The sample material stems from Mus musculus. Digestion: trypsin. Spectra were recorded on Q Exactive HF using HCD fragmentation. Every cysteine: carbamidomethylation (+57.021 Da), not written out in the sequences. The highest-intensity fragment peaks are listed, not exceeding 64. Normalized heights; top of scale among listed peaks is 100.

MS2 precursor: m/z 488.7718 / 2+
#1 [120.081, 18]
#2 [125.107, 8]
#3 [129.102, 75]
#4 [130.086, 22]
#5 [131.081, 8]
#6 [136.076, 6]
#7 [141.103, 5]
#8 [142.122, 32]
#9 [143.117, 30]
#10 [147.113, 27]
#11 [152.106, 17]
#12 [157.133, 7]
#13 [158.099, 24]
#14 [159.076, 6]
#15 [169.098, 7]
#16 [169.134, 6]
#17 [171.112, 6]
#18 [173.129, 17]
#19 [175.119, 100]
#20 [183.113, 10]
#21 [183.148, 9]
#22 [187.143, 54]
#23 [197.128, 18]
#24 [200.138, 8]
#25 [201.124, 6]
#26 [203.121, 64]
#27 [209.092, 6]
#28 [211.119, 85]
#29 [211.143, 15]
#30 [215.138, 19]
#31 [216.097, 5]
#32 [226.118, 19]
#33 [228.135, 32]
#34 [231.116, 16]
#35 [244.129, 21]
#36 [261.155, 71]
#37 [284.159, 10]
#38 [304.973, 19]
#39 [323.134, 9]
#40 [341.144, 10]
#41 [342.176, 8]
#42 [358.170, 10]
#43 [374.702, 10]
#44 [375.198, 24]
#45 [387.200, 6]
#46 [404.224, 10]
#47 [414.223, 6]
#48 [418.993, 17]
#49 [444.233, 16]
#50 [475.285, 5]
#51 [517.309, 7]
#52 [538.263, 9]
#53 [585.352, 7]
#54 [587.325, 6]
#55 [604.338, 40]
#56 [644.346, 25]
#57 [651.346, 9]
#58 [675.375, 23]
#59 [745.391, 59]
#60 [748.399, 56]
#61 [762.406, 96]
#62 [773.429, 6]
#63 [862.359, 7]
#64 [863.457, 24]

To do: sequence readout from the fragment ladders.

The precursor appears at m/z 488.7718 with charge 2+; its neutral mass is 975.529 Da.

In the y series, reading runs from the C-terminus and begins at water plus a proton (19.018):
y1 175.119: +156.101 = R
y3 404.224: +229.105 = a gap consistent with Q + T
y4 517.309: +113.085 = L/I
y5 604.338: +87.029 = S
y6 675.375: +71.037 = A
y7 762.406: +87.031 = S
y8 863.457: +101.051 = T
Gap between the last y ion and the whole peptide (MH+): 113.08 = L/I

What the steps support is LTSASL[229.105]R; they leave the rest open. I and L are not distinguished.

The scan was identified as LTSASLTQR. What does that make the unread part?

TQ weighs 229.106, for the gap of 229.105.
Total: 975.535 Da calculated, 975.529 Da from the precursor.

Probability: 99%
Marked peaks:
mz,ion
175.119,y1
187.143,a2
197.128,b2-H2O
215.138,b2
284.159,b3-H2O
387.200,y3-NH3
404.224,y3
517.309,y4
604.338,y5
675.375,y6
762.406,y7
863.457,y8